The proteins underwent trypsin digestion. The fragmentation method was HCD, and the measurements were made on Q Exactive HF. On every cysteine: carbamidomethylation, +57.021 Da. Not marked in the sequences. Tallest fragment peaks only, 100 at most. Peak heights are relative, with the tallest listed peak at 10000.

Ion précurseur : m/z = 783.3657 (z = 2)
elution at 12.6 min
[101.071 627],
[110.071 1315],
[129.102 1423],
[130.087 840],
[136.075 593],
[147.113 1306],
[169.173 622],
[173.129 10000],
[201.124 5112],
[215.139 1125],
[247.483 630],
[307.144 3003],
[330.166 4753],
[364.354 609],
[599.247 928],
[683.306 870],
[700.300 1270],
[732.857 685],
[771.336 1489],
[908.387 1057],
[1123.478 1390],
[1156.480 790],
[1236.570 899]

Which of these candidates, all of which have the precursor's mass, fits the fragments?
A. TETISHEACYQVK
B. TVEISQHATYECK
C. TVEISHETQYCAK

B, TVEISQHATYECK.

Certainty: high, 99%
Fragment ions: a2 at 173.129 | b2 at 201.124 | b3 at 330.166 | y2 at 307.144 | y6 at 771.336 | y1-H2O at 129.102 | y9 at 1123.478 | imm(H) at 110.071 | y1 at 147.113 | y5 at 700.300 | y7 at 908.387 | y4 at 599.247 | y10 at 1236.570 | y11++ at 683.306 | y1-NH3 at 130.087 | y12++ at 732.857 | imm(Q) at 101.071 | imm(Y) at 136.075